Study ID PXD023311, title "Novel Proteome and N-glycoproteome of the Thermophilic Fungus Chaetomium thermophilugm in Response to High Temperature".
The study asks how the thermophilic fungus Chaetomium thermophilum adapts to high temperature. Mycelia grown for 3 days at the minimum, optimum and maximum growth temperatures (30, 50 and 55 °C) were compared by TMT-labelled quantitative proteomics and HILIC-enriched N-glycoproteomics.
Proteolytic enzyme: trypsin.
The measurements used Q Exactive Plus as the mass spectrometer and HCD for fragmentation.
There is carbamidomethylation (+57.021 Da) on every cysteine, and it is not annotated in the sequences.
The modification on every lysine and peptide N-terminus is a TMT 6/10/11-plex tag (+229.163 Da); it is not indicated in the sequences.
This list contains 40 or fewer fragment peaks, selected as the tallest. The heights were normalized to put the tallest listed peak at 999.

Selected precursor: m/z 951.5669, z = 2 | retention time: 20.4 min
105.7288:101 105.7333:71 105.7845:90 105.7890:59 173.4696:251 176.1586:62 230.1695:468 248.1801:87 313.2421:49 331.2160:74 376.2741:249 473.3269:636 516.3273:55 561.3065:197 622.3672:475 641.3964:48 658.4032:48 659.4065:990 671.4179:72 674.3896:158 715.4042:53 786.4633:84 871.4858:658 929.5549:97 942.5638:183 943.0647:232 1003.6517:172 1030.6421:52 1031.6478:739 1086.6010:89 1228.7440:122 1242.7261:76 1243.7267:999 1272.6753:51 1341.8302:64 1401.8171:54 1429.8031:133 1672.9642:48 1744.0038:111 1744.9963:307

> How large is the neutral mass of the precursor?
Neutral mass: 1901.119 Da; formula: (m/z − 1.00728) × 2.

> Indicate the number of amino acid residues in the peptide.
It contains 10 residues.

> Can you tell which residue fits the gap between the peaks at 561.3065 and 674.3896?
Between the peaks lies a gap of 113.0831, matching leucine or isoleucine (L/I), for which the residue mass is 113.0841.

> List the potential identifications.
TTELKPDWPK (99%)

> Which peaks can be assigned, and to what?
1243.7267 b7
659.4065 y3
1031.6478 b5
871.4858 y5
473.3269 y2
622.3672 b7 2+
230.1695 tag ion
376.2741 y1
943.0647 parent-H2O 2+ isotope
561.3065 b3
942.5638 parent-H2O 2+
1003.6517 a5
674.3896 b4
1429.8031 b8
1228.7440 y6
786.4633 y9 2+
331.2160 b1
671.4179 y7 2+
1341.8302 y7
516.3273 b5 2+
1401.8171 a8
715.4042 b8 2+
641.3964 y3-H2O

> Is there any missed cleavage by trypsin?
No missed sites.

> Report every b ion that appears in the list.
b1, b3, b4, b5, b7 and b8.

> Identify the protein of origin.
Putative heat shock protein (CTHT_0055270, G0SBY8, Chaetomium thermophilum), residues 64 to 73.

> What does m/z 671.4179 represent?
The ion y7 2+ gives the peak at m/z 671.4179; it corresponds to the last 7 residues (LKPDWPK), charge 2+.